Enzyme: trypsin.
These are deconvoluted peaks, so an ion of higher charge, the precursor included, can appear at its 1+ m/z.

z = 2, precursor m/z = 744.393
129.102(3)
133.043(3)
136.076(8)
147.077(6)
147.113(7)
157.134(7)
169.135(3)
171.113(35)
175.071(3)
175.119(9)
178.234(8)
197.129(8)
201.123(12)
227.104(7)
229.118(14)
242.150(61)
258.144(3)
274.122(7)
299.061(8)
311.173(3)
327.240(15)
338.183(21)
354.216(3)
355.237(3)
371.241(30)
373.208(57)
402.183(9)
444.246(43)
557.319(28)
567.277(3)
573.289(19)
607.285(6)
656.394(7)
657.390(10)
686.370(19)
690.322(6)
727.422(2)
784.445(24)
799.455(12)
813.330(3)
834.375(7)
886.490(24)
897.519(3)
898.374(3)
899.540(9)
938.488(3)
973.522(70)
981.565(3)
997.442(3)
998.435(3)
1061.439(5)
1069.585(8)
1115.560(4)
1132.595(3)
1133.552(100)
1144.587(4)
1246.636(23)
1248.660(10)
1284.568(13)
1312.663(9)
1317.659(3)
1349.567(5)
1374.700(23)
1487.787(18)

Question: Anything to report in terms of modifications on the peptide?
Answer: Yes, carbamidomethylation on C5.

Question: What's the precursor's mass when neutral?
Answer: 1486.771 Da, from (m/z − 1.00728) × 2.

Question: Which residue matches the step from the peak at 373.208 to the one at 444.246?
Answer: The spacing of 71.038 matches alanine (A), whose residue mass is 71.037.

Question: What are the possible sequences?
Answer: IGALC(cam)SSLLEAPEK, probability 99%

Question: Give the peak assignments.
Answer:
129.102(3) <y1-18>
133.043(3) <immonium C(cam)>
136.076(8) <?>
147.077(6) <internal-SS-28>
147.113(7) <y1>
157.134(7) <?>
169.135(3) <?>
171.113(35) <b2>
175.071(3) <internal-SS>
175.119(9) <?>
178.234(8) <?>
197.129(8) <?>
201.123(12) <internal-SL>
227.104(7) <internal-PE>
229.118(14) <?>
242.150(61) <b3>
258.144(3) <y2-18>
274.122(7) <internal-LC(cam)>
299.061(8) <?>
311.173(3) <?>
327.240(15) <a4>
338.183(21) <?>
354.216(3) <?>
355.237(3) <b4>
371.241(30) <?>
373.208(57) <y3>
402.183(9) <internal-GALC(cam)>
444.246(43) <y4>
557.319(28) <?>
567.277(3) <y10^2+>
573.289(19) <y5>
607.285(6) <?>
656.394(7) <?>
657.390(10) <?>
686.370(19) <y6>
690.322(6) <?>
727.422(2) <?>
784.445(24) <?>
799.455(12) <y7>
813.330(3) <?>
834.375(7) <?>
886.490(24) <y8>
897.519(3) <?>
898.374(3) <?>
899.540(9) <?>
938.488(3) <?>
973.522(70) <y9>
981.565(3) <?>
997.442(3) <?>
998.435(3) <?>
1061.439(5) <?>
1069.585(8) <?>
1115.560(4) <?>
1132.595(3) <?>
1133.552(100) <y10>
1144.587(4) <?>
1246.636(23) <y11>
1248.660(10) <?>
1284.568(13) <?>
1312.663(9) <?>
1317.659(3) <?>
1349.567(5) <?>
1374.700(23) <y13>
1487.787(18) <precursor>

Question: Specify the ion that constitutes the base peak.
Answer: Peak at m/z 1133.552, assigned y10: the last 10 residues (CSSLLEAPEK), charge 1+.